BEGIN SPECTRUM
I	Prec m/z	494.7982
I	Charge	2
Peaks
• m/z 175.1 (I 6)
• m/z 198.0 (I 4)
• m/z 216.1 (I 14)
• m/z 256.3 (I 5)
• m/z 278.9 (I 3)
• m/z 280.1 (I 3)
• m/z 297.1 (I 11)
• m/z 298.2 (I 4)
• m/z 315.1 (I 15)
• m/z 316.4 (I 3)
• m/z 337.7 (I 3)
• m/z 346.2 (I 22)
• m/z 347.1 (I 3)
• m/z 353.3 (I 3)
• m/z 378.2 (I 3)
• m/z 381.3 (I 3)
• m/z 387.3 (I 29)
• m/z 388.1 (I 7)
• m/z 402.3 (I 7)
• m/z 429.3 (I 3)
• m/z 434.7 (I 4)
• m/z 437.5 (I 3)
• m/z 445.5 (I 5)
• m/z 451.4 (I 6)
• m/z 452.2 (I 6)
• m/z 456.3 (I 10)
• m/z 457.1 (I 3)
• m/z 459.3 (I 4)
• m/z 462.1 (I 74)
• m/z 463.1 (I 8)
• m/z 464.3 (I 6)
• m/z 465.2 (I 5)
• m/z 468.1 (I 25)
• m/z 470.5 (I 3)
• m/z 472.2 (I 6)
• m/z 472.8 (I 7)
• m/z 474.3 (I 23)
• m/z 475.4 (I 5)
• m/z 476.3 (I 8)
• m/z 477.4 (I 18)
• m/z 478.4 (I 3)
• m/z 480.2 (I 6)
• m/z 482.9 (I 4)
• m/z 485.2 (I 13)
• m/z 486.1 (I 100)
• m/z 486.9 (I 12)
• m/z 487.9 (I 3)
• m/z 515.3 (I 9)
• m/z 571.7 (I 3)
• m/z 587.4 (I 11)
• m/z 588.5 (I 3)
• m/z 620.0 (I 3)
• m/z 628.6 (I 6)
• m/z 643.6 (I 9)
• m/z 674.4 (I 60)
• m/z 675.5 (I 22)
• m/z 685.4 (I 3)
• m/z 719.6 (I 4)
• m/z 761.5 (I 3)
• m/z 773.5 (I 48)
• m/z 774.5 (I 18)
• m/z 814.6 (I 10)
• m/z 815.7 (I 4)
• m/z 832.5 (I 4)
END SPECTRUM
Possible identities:
1. SKVSLKGNR	0.99
Mods: none | Chemical formula: C41H77N15O13 | Precursor mass error: -0.7 ppm | Explained intensity: 58% | Bonds covered: 6 of 8 | Protein: Bcl-2-associated transcription factor 1 (Bclaf1, Q8K019) | Protein positions: 438-446 | Species: Mus musculus | Precursor neutral mass: 987.582 Da | Order not fixed by the main ion series: S1-K2, G7-N8
Annotated peaks:
mz,ion
175.1,y1
216.1,b2
297.1,b3-18
315.1,b3
346.2,y3
387.3,y7(2+)
402.3,b4
456.3,y4-18
474.3,y4
475.4,y4+i
486.1,precursor-18(2+)
515.3,b5
587.4,y5
588.5,y5+i
674.4,y6
675.5,y6+i
773.5,y7
774.5,y7+i
814.6,b8
815.7,b8+i

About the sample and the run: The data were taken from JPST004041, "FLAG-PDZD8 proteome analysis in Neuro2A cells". Biological source: Mus musculus. Conditions of this sample: strain: Neuro2A; material: cells; extract: anti-FLAG immunoprecipitate, SDS-PAGE. The sample was digested using trypsin. Note that the instrument was LTQ Orbitrap. Expect fragment mass errors of up to 0.5 m/z.